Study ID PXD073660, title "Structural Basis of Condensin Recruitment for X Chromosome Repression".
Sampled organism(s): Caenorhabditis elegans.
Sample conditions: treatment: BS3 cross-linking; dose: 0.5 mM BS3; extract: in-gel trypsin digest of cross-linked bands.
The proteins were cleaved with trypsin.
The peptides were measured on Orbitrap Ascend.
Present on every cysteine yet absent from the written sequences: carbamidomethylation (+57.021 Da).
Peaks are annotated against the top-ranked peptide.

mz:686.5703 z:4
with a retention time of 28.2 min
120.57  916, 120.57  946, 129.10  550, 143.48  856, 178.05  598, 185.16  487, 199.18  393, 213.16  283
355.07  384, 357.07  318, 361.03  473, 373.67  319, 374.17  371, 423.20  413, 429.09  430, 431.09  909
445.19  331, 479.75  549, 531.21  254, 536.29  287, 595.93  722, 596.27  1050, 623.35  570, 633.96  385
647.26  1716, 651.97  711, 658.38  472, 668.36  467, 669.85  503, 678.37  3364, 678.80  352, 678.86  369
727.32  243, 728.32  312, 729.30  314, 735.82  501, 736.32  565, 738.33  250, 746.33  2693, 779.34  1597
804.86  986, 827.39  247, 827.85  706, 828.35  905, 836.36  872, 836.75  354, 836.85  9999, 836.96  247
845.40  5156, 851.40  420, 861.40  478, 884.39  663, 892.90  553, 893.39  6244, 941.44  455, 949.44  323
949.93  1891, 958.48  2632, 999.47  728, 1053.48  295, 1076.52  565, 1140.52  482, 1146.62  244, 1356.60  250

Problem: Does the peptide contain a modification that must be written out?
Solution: Yes, it is modified: deamidation on N11 and oxidation on M24.

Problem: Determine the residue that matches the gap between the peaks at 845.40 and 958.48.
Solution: A difference of 113.08 is observed; it matches leucine or isoleucine (L/I), residue mass 113.08.

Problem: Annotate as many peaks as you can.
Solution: {"536.29": "y4", "851.40": "y7", "1053.48": "y9", "1140.52": "y10", "1356.60": "y12", "678.80": "y12^2", "735.82": "y13^2", "779.34": "y14^2", "836.85": "y15^2", "893.39": "y16^2", "595.93": "y16^3", "949.93": "y17^2", "999.47": "y18^2", "647.26": "b6", "746.33": "b7", "373.67": "b7^2", "845.40": "b8", "423.20": "b8^2", "958.48": "b9", "479.75": "b9^2", "129.10": "y1-H2O", "1076.52": "y10-CH4SO", "727.32": "y13-NH3^2", "804.86": "y15-CH4SO^2", "827.85": "y15-H2O^2", "828.35": "y15-NH3^2", "861.40": "y16-CH4SO^2", "884.39": "y16-H2O^2", "728.32": "b7-H2O", "729.30": "b7-NH3", "827.39": "b8-H2O", "185.16": "int VI-CO", "213.16": "int VI", "596.27": "y16^3 13C", "736.32": "y13^2 13C"}

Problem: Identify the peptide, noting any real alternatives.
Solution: SKDSNDVVILN(deam)SNSESTTGEENKM(ox)K
Estimated confidence: high
Other candidates: none